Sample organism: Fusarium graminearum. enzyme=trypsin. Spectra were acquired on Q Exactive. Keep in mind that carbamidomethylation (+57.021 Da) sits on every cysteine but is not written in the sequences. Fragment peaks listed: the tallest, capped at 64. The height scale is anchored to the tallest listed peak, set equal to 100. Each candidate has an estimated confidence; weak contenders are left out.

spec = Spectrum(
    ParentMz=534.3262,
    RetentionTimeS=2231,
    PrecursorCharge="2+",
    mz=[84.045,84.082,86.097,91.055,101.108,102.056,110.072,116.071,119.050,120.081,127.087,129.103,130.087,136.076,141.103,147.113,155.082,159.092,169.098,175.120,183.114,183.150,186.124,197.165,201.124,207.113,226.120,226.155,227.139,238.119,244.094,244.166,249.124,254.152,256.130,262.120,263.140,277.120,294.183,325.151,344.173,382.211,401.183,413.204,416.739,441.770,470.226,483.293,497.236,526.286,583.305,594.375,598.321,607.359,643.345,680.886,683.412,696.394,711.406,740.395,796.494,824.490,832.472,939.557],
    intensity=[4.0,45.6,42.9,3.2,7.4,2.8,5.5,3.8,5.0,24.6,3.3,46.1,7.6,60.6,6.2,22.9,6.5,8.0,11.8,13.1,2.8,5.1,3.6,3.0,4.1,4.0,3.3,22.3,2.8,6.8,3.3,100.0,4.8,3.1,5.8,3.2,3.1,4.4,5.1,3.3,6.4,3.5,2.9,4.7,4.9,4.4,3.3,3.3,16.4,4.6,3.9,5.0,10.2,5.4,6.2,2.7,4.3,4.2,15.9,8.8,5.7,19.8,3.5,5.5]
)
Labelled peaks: 147.113 is y1 +K, 244.166 is y2 +P, 441.770 is y8²⁺, 939.557 is y9 +G, 186.124 is b2 +KG, 483.293 is b5 +PSL, 598.321 is b6 +D, 711.406 is b7 +I, 824.490 is b8 +I, 129.103 is y1-H2O, 130.087 is y1-NH3, 226.155 is y2-H2O, 227.139 is y2-NH3, 169.098 is b2-NH3, 101.108 is a1, 683.412 is a7, 796.494 is a8, 413.204 is PSLD internal, 526.286 is PSLDI internal, 84.082 is imm K-NH3, 86.097 is imm L/I
Putative IDs:
#1 KGPSLDIIPK (high, 99%)
Modifications: none; Molecular formula: C49H86N12O14; Calculated mass: 1066.6386 Da; Mass error: -0.7 ppm; Intensity explained: 58%; Bond coverage: 7 of 9; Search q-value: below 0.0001; Protein match: Septin-type G domain-containing protein (FUG_LOCUS541750, A0A4U9EYT7); Protein positions: 221-230; Neutral mass: 1066.638 Da; Residues whose order the peaks leave open: P3-L5